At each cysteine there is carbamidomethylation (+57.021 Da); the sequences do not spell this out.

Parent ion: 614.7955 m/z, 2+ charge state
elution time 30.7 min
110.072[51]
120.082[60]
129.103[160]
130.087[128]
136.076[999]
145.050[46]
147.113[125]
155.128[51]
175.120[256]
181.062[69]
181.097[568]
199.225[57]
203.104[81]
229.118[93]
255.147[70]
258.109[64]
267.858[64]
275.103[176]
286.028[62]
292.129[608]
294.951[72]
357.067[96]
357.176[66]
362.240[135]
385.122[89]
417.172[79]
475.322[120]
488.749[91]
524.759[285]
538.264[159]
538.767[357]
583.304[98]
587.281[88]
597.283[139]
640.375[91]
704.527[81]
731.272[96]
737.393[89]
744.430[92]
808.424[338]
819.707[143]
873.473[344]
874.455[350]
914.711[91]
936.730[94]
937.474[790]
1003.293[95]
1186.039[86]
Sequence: YQEAM[+15.9949]DISKK 0.90
Modified residues: oxidation on M5 | Bonds covered: 6 of 9 | From protein: 14-3-3 protein sigma (SFN, P31947) | Protein positions: 151-160 | Precursor neutral mass: 1227.576 Da | Order taken from the database: Y1-Q2, M5-D6, S8-K9
Explained peaks:
110.072[51] = ?
120.082[60] = ?
129.103[160] = y1-18
130.087[128] = y1-17
136.076[999] = immonium Y
145.050[46] = ?
147.113[125] = y1
155.128[51] = ?
175.120[256] = ?
181.062[69] = ?
181.097[568] = ?
199.225[57] = ?
203.104[81] = ?
229.118[93] = internal-DI
255.147[70] = ?
258.109[64] = internal-QE
267.858[64] = ?
275.103[176] = b2-17
286.028[62] = ?
292.129[608] = b2
294.951[72] = ?
357.067[96] = ?
357.176[66] = ?
362.240[135] = y3
385.122[89] = ?
417.172[79] = ?
475.322[120] = y4
488.749[91] = ?
524.759[285] = ?
538.264[159] = ?
538.767[357] = ?
583.304[98] = ?
587.281[88] = ?
597.283[139] = ?
640.375[91] = ?
704.527[81] = ?
731.272[96] = ?
737.393[89] = y6
744.430[92] = y7-64
808.424[338] = y7
819.707[143] = ?
873.473[344] = y8-64
874.455[350] = ?
914.711[91] = ?
936.730[94] = ?
937.474[790] = y8
1003.293[95] = ?
1186.039[86] = ?

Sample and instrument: Taxon: Homo sapiens. Ions fragmented via HCD.